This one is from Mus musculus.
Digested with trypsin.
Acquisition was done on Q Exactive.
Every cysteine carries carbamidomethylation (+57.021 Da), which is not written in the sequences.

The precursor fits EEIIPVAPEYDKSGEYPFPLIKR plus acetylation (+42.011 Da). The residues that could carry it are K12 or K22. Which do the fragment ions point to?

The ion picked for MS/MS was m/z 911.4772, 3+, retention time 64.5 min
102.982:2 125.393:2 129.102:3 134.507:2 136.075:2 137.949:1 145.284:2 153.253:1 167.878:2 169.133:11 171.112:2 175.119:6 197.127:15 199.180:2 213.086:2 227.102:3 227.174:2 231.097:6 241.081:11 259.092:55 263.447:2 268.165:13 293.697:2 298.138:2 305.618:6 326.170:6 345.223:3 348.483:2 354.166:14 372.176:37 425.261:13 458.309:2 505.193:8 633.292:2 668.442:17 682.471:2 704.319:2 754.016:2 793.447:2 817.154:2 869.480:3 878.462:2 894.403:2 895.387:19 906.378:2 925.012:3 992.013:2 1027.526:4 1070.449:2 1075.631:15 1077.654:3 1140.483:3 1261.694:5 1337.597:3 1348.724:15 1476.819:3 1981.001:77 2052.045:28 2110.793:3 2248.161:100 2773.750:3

Checked against y(5) at 668.442, y(8) at 1075.631 and y(11) at 1348.724: K22 fits, no fit for K12. Site = K22; peptide = EEIIPVAPEYDKSGEYPFPLIK[Acetyl]R.

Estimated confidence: 99%
Fragment assignments: 175.119: y(1); 345.223: y(2); 458.309: y(3); 668.442: y(5); 1075.631: y(8); 1261.694: y(10); 1348.724: y(11); 1476.819: y(12); 1981.001: y(16); 2052.045: y(17); 2248.161: y(19); 259.092: b(2); 372.176: b(3); 241.081: b(2)-H2O; 354.166: b(3)-H2O; 231.097: a(2); 169.133: int. PV-CO; 171.112: int. VA; 197.127: int. PV; 199.180: int. II-CO; 227.102: int. PE; 227.174: int. II; 268.165: int. PVA; 298.138: int. APE; 505.193: int. PEYD; 136.075: immonium Y